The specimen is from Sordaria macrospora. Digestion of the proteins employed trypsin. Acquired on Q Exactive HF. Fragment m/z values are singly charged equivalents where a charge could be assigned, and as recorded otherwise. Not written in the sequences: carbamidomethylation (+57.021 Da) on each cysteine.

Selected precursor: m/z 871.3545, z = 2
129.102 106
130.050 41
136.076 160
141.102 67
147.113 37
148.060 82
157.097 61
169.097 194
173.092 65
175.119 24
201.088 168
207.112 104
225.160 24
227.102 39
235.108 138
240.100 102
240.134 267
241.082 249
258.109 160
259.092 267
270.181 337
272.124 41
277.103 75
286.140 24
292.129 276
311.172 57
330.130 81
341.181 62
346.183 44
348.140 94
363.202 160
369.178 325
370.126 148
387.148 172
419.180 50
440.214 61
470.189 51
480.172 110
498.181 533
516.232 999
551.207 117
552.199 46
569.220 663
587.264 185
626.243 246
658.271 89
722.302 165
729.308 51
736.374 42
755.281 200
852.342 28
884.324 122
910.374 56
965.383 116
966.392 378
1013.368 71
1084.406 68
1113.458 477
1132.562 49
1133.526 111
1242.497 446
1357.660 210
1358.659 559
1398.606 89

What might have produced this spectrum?
* [-17.0265]-QEEQAGEEEAAAPAAEE (confident, 99%)

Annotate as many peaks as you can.
mz,ion
130.050,y1-H2O
141.102,internal AP-CO
148.060,y1
169.097,internal AP
173.092,internal EA-CO
201.088,internal EA
240.100,internal EQ-H2O
240.134,internal AAP
241.082,b2
258.109,internal EQ
259.092,y2-H2O
272.124,internal EAA
277.103,y2
311.172,internal AAAP
330.130,y3-H2O
348.140,y3
369.178,internal PAAE
370.126,b3
387.148,internal EEQ
419.180,y4
470.189,a4
480.172,b4-H2O
498.181,b4
516.232,y5
551.207,b5-H2O
552.199,b5-NH3
569.220,b5
587.264,y6
626.243,b6
755.281,b7
884.324,b8
1013.368,b9
1084.406,b10

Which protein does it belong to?
40S ribosomal protein S3 (SMACR_01921, A0A8S8ZF38), residues 246 to 262.

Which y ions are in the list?
y1, y2, y3, y4, y5 and y6.

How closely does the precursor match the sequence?
m/z calculated: 871.3554. Resulting error: -1.0 ppm.

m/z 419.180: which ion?
m/z 419.180 is y4: the last 4 residues (AAEE), charge 1+.